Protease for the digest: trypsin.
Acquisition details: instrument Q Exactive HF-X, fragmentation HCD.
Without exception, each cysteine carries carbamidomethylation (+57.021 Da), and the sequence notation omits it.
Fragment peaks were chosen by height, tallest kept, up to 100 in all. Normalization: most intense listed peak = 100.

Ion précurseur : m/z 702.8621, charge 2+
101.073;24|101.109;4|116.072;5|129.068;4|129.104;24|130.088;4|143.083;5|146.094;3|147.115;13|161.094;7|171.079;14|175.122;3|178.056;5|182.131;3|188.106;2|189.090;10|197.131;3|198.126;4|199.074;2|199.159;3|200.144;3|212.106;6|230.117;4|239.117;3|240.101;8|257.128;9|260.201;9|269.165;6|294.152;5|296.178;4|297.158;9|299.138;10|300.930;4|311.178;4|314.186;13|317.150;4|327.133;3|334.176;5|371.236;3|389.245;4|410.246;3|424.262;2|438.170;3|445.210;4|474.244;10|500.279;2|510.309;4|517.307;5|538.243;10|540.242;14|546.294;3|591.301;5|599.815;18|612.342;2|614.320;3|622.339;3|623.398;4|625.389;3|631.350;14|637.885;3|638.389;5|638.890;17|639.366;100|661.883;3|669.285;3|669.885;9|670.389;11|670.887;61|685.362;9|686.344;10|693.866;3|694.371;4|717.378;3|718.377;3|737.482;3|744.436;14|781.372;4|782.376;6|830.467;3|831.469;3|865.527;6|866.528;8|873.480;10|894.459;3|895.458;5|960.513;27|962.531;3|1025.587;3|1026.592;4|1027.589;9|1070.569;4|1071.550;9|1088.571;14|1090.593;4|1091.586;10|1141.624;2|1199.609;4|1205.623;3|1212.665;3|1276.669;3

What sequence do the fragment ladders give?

Since the precursor at m/z 702.8621 has charge 2+, its neutral mass is 1403.710 Da.

Series: y; read from: C-terminus; start: water plus a proton (19.018):
y1 147.115: +128.097 = K
y2 260.201: +113.086 = L/I
y3 389.245: +129.044 = E
y4 517.307: +128.062 = Q
y5 631.350: +114.043 = N
y6 744.436: +113.086 = L/I
y7 873.480: +129.044 = E
y8 960.513: +87.033 = S
y9 1088.571: +128.058 = Q
Taking the last y ion from MH+ leaves 316.15 = a gap, perhaps C(+57.02) + R

b series, read from the N-terminus, beginning at a proton (1.007):
b2 189.090: +188.083 = a gap, perhaps S + T
b3 317.150: +128.060 = Q
b4 445.210: +128.060 = Q

That gives <gap 188.083>QQSELNQELK; these steps do not settle the rest. Leu and Ile weigh the same, so both are written L.

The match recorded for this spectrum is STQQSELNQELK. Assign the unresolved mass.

- ST: calculated 188.080, observed 188.083
Its calculated mass is 1403.689 Da, and the precursor gives 1403.710.

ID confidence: secure, 99%
Interpreted peaks: 147.115 y1; 260.201 y2; 389.245 y3; 517.307 y4; 631.350 y5; 744.436 y6; 873.480 y7; 960.513 y8; 1088.571 y9; 189.090 b2; 317.150 b3; 445.210 b4; 129.104 y1-H2O; 130.088 y1-NH3; 371.236 y3-H2O; 500.279 y4-NH3; 614.320 y5-NH3; 1070.569 y9-H2O; 1071.550 y9-NH3; 1199.609 y10-NH3; 599.815 y10-H2O(2+); 171.079 b2-H2O; 299.138 b3-H2O; 161.094 a2; 101.073 imm Q; 101.109 imm K
Probably co-isolated: KANPVILEPM(ox)M(ox)K [z=2] - 200.144 b2; 294.152 y2; 314.186 b3; 510.309 b5; 538.243 y4; 623.398 b6; 865.527 b8